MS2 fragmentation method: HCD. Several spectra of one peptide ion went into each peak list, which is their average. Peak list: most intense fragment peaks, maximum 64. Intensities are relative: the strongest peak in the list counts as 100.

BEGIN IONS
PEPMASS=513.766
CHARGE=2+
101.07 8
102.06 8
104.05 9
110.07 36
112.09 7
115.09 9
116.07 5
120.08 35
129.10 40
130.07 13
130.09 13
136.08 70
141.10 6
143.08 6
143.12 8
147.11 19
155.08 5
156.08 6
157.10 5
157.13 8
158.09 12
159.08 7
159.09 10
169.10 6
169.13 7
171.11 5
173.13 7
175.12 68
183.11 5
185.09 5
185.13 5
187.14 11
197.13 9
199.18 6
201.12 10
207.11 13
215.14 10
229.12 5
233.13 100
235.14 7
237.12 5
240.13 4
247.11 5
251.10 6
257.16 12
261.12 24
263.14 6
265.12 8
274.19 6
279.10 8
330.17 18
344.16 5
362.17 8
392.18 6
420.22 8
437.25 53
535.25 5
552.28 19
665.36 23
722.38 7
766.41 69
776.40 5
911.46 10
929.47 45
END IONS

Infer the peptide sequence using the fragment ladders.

The neutral mass calculated from the precursor m/z 513.766 and charge 2+ is 1025.517 Da.

With water plus a proton (19.018) as the starting point, the y ladder from the C-terminus reads:
y1 175.12: +156.10 = R
y2 274.19: +99.07 = V
y3 437.25: +163.06 = Y
y4 552.28: +115.03 = D
y5 665.36: +113.08 = L/I
y6 766.41: +101.05 = T
y7 929.47: +163.06 = Y
Step from the last y ion to MH+: 97.05 = P

b ions, from the N-terminus, starting at a proton (1.007):
b2 261.12: +260.11 = a gap that fits L/I + M(+15.99), or P + Y (order open)
b3 362.17: +101.05 = T

PYTLDYVR matches; calculated mass 1025.518 Da. Caveat: nothing in these steps tells L from I.

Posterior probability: 0.99
Ions assigned:
mz,ion
112.09,imm(R-NH3)
136.08,imm(Y)
158.09,y1-NH3
175.12,y1
187.14,int TL-CO
197.13,int TL-H2O
201.12,int LD-CO
215.14,int TL
229.12,int LD
233.13,a2
235.14,int YV-CO
237.12,int YT-CO
247.11,int YT-H2O
251.10,int DY-CO
257.16,y2-NH3
261.12,b2
263.14,int YV
265.12,int YT
274.19,y2
279.10,int DY
330.17,int TLD
344.16,b3-H2O
362.17,b3
392.18,int LDY
420.22,y3-NH3
437.25,y3
535.25,y4-NH3
552.28,y4
665.36,y5
766.41,y6
911.46,y7-H2O
929.47,y7